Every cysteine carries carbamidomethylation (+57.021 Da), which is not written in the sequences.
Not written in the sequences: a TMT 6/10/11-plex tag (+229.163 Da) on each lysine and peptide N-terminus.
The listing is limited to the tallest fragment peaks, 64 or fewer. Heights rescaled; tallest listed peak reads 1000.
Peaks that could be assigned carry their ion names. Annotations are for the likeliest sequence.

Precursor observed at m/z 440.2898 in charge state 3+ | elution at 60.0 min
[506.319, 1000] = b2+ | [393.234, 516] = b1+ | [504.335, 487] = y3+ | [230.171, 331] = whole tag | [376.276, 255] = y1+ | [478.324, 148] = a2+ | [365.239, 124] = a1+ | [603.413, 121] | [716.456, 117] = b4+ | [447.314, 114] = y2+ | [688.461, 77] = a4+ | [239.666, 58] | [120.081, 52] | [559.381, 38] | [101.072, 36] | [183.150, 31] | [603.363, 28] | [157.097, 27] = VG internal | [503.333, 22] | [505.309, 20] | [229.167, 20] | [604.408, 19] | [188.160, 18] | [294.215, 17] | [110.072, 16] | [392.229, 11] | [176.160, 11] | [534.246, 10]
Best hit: YIPIVGAK
Reliability: confident
Monoisotopic mass: 1317.8426 Da
Intensity explained: 86%
Backbone bonds with an ion: 6 of 7
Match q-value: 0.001
Organism: Mus musculus
Neutral mass: 1317.848 Da
Residues the ladder does not order: P3-I4

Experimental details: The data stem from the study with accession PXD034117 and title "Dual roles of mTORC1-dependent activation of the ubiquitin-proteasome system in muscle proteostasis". Sample source (organism): Mus musculus. Conditions of this sample: material: skeletal muscle. The protein sample was treated with trypsin for digestion. The instrument in this experiment was Q Exactive HF.